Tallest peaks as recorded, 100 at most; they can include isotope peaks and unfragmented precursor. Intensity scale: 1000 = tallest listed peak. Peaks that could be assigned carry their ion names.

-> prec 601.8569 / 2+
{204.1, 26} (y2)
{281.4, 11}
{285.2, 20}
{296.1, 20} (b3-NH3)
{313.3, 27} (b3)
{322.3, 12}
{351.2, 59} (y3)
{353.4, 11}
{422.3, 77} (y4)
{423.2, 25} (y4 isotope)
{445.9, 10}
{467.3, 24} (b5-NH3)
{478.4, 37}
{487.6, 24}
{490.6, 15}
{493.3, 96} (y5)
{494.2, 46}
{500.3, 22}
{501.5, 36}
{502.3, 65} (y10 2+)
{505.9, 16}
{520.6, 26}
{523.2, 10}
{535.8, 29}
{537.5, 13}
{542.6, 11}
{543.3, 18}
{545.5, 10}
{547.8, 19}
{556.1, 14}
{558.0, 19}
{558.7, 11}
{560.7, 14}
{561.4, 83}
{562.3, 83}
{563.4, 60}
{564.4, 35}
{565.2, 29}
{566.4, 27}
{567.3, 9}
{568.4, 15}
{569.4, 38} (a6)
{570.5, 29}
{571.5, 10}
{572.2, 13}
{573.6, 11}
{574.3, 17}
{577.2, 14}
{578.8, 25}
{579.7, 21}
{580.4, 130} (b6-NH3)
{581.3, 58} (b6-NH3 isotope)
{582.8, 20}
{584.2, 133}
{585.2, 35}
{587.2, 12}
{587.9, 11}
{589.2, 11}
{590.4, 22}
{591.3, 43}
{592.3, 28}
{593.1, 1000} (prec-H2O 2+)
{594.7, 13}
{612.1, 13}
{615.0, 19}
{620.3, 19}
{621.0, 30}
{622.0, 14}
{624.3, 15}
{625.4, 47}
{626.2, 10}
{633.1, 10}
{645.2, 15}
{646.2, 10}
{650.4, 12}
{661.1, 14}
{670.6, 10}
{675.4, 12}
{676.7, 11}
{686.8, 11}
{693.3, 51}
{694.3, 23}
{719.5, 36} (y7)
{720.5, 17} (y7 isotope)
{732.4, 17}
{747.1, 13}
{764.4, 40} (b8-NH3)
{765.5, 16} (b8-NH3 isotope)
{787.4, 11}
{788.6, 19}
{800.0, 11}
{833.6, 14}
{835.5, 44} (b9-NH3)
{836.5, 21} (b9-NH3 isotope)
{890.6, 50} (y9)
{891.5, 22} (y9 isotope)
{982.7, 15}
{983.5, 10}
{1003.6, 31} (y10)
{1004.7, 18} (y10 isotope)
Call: QALGNLLAAFGK
Confidence: very strong, 99%
Modifications: none
Elemental formula: C55H91N15O15
Calculated mass: 1201.6819 Da
Precursor error: +14.4 ppm
Intensity explained: 53%
Cleavages seen: 7 of 11
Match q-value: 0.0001

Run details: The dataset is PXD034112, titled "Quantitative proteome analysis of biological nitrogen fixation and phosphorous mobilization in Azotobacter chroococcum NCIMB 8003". Experimental condition: organism: Azotobacter chroococcum; strain: NCIMB 8003; material: cells. Protease used: trypsin. Fragmentation by CID; spectra measured on Orbitrap Fusion. Fragment masses are of low resolution, good to about 0.5 m/z.